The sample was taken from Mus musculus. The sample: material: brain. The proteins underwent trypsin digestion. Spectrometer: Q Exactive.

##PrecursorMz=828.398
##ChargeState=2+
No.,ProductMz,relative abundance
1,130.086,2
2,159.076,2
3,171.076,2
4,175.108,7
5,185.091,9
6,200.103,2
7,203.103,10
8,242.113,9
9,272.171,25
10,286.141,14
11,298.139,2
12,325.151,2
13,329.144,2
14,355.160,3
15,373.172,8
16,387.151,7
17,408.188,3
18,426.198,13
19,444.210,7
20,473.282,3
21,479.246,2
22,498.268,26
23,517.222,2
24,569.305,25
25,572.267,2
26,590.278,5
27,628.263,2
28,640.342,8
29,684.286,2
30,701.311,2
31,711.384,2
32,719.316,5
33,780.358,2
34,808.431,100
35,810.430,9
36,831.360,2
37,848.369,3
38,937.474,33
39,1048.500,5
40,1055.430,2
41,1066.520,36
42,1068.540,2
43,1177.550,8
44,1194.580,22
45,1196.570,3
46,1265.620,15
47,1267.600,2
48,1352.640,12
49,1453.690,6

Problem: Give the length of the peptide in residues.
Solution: The peptide has 16 residues.

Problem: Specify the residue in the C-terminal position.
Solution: Arginine, written R.

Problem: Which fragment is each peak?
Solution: 272.171: y2; 498.268: y4; 569.305: y5; 640.342: y6; 711.384: y7; 808.431: y8; 937.474: y9; 1066.520: y10; 1194.580: y11; 1265.620: y12; 1352.640: y13; 1453.690: y14; 203.103: b2; 590.278: b6; 719.316: b7; 848.369: b8; 1048.500: y10-H2O; 1177.550: y11-NH3; 185.091: b2-H2O; 286.141: b3-H2O; 373.172: b4-H2O; 444.210: b5-H2O; 572.267: b6-H2O; 701.311: b7-H2O; 175.108: a2; 159.076: int. SA; 200.103: int. AQ; 298.139: int. EPA; 329.144: int. AQE; 387.151: int. QEE

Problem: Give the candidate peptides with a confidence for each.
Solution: TTTSAQEEPAAAPEPR
ID confidence: 0.99
Close rivals: none